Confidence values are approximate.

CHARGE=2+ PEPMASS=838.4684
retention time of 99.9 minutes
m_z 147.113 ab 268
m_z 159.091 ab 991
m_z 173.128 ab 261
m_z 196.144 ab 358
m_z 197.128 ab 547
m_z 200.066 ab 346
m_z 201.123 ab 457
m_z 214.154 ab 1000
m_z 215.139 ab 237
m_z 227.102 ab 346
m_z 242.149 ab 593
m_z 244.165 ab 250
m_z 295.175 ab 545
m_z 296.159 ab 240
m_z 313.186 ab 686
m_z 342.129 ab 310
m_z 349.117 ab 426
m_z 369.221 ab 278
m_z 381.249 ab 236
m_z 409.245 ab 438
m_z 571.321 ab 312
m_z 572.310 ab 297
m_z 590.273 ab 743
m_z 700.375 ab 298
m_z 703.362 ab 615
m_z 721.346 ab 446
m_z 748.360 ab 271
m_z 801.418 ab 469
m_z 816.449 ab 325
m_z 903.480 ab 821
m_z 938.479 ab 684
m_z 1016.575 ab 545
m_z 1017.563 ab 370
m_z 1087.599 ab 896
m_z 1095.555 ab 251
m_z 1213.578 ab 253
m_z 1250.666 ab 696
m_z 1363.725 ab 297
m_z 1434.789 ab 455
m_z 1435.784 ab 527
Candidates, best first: {"QIALYALSLLGEEQK": "99%"}
Chemical formula: C76H126N18O24 | Calculated mass: 1674.9192 Da | Precursor error: +1.8 ppm | Cleavages seen: 10 of 14 | Neutral mass: 1674.922 Da
Fragment matches: y1 at 147.11, internal LS-CO at 173.13, internal LS at 201.12, a2 at 214.15, b2 at 242.15, b3-H2O at 295.18, b3-NH3 at 296.16, b3 at 313.19, b4-NH3 at 409.25, b5-H2O at 571.32, b5-NH3 at 572.31, y5 at 590.27, y6 at 703.36, y7 at 816.45, y8 at 903.48, y9 at 1016.58, y10 at 1087.60, y11 at 1250.67, y12 at 1363.73, y13 at 1434.79, y13 M+1 at 1435.78

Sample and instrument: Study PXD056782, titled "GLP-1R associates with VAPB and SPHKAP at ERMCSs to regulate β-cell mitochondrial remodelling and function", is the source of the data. Material from Rattus norvegicus was analysed. Recorded for this sample: material: beta cell line (insulinoma cells); extract: anti-FLAG co-immunoprecipitate, on-bead tryptic digest. The digestion used trypsin. Fragmentation: HCD; instrument: Q Exactive.